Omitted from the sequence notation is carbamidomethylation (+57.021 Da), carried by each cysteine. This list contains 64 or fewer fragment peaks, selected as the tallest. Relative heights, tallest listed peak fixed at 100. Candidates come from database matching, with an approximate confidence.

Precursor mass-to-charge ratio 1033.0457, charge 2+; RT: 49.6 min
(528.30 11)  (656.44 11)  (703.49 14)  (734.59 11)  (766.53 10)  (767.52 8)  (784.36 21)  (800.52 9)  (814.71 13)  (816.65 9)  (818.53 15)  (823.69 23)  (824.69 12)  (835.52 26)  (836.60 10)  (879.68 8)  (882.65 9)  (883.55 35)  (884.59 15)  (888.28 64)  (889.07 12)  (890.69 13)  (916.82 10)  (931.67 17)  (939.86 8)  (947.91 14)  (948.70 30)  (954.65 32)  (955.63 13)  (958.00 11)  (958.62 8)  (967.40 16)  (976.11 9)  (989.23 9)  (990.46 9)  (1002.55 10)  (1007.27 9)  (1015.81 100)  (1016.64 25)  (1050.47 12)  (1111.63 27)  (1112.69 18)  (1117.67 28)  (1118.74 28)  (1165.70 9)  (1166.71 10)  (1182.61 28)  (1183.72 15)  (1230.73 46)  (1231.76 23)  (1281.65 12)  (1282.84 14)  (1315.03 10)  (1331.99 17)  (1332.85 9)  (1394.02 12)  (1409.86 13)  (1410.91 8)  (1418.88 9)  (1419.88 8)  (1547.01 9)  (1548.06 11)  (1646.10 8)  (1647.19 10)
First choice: VADLEKQVAYLTSKVEGTN
Reliability: very strong
PTMs: none | Chemical formula: C90H149N23O32 | Cleavages seen: 12 of 18 | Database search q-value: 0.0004 | Source protein: SPbeta prophage-derived stress response protein SCP1 (yorD, P68575) | Order not shown by the fragments: V1-D3, L4-E5, T12-S13, G17-N19
Matched peaks:
- y(8), 835.52
- y(9), 948.70
- y(10), 1111.63
- y(11), 1182.61
- y(12), 1281.65
- y(13), 1409.86
- y(16)²⁺, 890.69
- b(5), 528.30
- b(6), 656.44
- b(7), 784.36
- b(8), 883.55
- b(9), 954.65
- b(10), 1117.67
- b(11), 1230.73
- b(13), 1418.88
- b(14), 1547.01
- b(15), 1646.10
- b(15)²⁺, 823.69
- b(16)²⁺, 888.28
- y(17)-NH3²⁺, 939.86
- b(7)-H2O, 766.53
- y(8) M+1, 836.60
- b(8) M+1, 884.59
- b(9) M+1, 955.63
- y(10) M+1, 1112.69
- y(11) M+1, 1183.72
- b(11) M+1, 1231.76
- y(13) M+1, 1410.91
- b(13) M+1, 1419.88
- b(14) M+1, 1548.06

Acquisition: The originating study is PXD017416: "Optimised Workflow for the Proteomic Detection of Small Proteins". This one is from Bacillus subtilis subsp. subtilis str. 168. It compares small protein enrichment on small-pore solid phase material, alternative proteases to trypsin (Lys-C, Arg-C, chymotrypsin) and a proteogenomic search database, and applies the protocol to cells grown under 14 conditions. Recorded for this sample: strain: 168 trp+; material: cells (intracellular proteins); extract: Arg-C digest; method: LTQ Orbitrap Elite, CID. The peptides result from digestion with trypsin. The data were collected using CID fragmentation. The fragment scans are low resolution (about ±0.5 m/z).